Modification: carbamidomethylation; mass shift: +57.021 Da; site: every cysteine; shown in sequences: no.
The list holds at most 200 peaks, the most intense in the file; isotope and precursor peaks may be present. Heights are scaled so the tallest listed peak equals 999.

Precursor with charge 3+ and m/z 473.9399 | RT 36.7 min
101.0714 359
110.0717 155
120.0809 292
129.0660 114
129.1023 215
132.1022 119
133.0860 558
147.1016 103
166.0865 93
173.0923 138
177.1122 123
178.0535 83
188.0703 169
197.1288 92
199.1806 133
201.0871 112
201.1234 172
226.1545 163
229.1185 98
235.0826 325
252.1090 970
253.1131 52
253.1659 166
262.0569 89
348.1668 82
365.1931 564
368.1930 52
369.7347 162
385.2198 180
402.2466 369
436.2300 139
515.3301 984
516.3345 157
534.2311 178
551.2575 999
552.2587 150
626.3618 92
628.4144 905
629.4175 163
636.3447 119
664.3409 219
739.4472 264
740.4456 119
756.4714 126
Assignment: NHIADIQIIRNL, 0.99
PTMs: none
Calculated mass: 1418.7994 Da
Matched intensity: 71%
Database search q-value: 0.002
Peptide ends: one end was not made by the enzyme
Peak identities: [(101.07, "imm Q"), (110.07, "imm H"), (132.10, "y1"), (229.12, "y2-NH3"), (235.08, "b2-NH3"), (252.11, "b2"), (253.11, "b2 isotope"), (348.17, "b3-NH3"), (365.19, "b3"), (385.22, "y3-NH3"), (402.25, "y3"), (436.23, "b4"), (515.33, "y4"), (516.33, "y4 isotope"), (534.23, "b5-NH3"), (551.26, "b5"), (552.26, "b5 isotope"), (628.41, "y5"), (629.42, "y5 isotope"), (636.34, "b11-NH3^2"), (664.34, "b6"), (739.45, "y6-NH3"), (740.45, "y6-NH3 isotope"), (756.47, "y6")]

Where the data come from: Organism(s): Macrostomum lignano. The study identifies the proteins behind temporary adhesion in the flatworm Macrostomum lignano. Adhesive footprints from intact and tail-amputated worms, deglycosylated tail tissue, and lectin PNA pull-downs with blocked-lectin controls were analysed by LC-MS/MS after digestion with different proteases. The sample: strain: DV1; material: adhesive footprints. The protease used was chymotrypsin. Setup: Q Exactive, HCD.